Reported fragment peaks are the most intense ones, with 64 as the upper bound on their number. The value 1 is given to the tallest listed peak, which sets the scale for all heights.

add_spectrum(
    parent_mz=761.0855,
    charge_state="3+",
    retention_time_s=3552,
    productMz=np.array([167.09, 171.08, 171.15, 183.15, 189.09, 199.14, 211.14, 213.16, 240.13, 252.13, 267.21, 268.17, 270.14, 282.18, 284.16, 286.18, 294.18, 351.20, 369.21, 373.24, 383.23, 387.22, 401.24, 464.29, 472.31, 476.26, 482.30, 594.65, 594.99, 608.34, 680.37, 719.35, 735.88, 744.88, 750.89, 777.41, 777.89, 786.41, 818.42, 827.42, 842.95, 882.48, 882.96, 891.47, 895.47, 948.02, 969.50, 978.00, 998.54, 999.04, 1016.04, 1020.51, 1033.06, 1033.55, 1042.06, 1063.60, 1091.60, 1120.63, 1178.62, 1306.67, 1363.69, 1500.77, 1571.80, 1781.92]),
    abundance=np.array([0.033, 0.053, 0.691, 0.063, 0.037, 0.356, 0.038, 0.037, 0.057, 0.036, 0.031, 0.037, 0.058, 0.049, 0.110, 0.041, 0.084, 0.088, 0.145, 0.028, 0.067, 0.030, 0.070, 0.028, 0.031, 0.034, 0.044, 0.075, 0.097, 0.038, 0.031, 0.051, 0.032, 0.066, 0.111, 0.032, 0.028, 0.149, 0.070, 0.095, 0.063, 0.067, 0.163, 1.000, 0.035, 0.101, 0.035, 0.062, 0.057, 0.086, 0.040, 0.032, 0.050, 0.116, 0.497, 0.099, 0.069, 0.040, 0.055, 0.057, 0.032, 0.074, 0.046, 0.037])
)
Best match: not identified

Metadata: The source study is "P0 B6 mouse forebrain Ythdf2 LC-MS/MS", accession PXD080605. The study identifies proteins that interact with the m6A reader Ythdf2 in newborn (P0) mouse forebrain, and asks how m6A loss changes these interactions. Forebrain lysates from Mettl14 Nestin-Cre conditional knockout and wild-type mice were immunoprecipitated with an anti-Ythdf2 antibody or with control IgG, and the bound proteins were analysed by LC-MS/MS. Sample details: organism: Mus musculus; strain: C57BL/6; material: forebrain; time: postnatal day 0; genotype: wild type; treatment: IgG control pull-down; extract: co-immunoprecipitation, in-gel digest. The proteins underwent trypsin digestion. The mass spectrometer used was Q Exactive Plus, with HCD as the fragmentation method.